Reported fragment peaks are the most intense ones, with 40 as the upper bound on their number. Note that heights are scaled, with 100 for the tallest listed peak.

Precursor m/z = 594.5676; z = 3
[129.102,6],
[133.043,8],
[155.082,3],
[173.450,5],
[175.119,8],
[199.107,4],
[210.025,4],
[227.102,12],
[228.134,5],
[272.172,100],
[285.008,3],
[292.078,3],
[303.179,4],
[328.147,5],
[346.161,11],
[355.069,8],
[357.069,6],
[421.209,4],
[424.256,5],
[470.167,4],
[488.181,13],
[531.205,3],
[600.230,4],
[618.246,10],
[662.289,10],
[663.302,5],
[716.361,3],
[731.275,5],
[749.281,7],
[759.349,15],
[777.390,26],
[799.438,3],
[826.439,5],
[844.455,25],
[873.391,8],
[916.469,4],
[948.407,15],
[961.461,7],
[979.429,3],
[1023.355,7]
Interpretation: KDDGDSMC(cam)GGPGMSDPR [0.99]
Precursor error: -0.3 ppm
Share of listed intensity explained: 56%
Bond coverage: 8 of 16
Source protein: CLIP-associating protein 2 (CLASP2, O75122)
Observed mass: 1780.681 Da
Marked peaks: 175.119 [y1], 272.172 [y2], 662.289 [y6], 759.349 [y7], 873.391 [y9], 531.205 [b5], 618.246 [b6], 749.281 [b7], 1023.355 [b10], 227.102 [b2-NH3], 600.230 [b6-H2O], 731.275 [b7-H2O], 155.082 [int(GP)], 292.078 [int(MC(cam))], 488.181 [int(PGMSD)], 133.043 [imm C(cam)]

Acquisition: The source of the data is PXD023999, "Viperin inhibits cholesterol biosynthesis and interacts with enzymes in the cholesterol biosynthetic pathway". The material is from Homo sapiens. The digesting enzyme was trypsin. Fragment spectra were generated by HCD and measured on Orbitrap Fusion.